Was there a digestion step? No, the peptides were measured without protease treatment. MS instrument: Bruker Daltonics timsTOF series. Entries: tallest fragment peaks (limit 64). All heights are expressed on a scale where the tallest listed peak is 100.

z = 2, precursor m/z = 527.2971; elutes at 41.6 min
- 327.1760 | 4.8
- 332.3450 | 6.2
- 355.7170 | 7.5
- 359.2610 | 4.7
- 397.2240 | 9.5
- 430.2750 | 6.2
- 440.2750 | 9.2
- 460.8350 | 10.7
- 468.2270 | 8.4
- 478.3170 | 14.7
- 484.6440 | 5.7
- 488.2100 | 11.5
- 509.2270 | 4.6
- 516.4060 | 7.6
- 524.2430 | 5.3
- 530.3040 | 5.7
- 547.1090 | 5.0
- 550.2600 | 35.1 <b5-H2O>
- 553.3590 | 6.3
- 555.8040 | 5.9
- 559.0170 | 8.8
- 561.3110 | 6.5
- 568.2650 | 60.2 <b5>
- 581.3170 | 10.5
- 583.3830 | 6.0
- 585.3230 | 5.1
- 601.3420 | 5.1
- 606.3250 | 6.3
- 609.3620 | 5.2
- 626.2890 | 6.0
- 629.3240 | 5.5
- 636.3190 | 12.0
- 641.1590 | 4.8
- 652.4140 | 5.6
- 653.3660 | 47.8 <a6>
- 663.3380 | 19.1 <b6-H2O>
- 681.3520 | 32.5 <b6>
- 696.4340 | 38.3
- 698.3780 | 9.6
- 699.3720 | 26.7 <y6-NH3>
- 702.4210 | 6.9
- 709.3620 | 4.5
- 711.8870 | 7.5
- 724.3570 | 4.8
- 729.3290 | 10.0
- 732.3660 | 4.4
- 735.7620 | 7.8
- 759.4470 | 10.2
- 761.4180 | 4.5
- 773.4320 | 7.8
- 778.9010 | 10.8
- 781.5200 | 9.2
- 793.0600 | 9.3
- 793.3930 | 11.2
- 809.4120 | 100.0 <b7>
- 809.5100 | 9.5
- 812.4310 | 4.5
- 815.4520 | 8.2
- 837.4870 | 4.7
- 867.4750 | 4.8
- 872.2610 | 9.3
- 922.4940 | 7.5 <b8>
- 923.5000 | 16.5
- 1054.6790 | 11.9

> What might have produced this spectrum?
SHLETLQLL
Conf.: 0.95
Runners-up: none

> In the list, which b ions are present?
b5, b6, b7 and b8.